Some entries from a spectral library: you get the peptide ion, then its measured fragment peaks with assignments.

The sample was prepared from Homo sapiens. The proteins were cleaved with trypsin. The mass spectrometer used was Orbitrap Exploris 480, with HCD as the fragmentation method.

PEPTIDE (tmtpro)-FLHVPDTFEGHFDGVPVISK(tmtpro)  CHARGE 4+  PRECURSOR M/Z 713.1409
BEGIN PEAKS
    110.071:986 <imm(H)>
    120.081:121 <imm(F)>
    136.075:229
    169.133:300 <internal VP-CO>
    172.108:51
    197.128:223 <internal VP>
    213.086:58 <internal PD>
    215.139:36
    230.170:93
    233.180:48
    254.673:45
    283.139:127
    285.134:36 <internal HF>
    305.214:100 <whole tag>
    323.224:99
    337.718:47
    351.716:583 <b3²⁺>
    388.287:50
    401.250:77 <b4²⁺>
    424.283:53 <y5²⁺>
    451.319:345 <y1>
    452.282:191 <b1>
    463.283:135
    508.340:87
    537.372:39 <a2>
    538.351:557 <y2>
    565.364:999 <b2>
    598.352:71
    626.346:477
    635.649:59
    651.435:441 <y3>
    674.430:77 <a3>
    676.394:64
    694.404:135
    702.425:372 <b3>
    716.460:42
    724.380:50 <b10²⁺>
    724.881:75 <b10²⁺ M+1>
    750.504:80 <y4>
    756.329:56
    778.909:62
    779.413:69
    780.420:76
    784.324:86
    792.907:64 <b11²⁺>
    793.410:94 <b11²⁺ M+1>
    801.493:213 <b4>
    807.486:53
    815.532:39
    847.557:245 <y5>
    866.947:34
    908.477:156
    924.460:37
    931.391:63
    952.465:48 <b14²⁺>
    952.968:119
    1002.497:75
    1003.649:36 <y7>
    1021.560:58
    1046.418:55
    1103.442:75
    1104.443:81
    1202.511:66
    1203.512:85
END PEAKS
Assignment confidence: near certain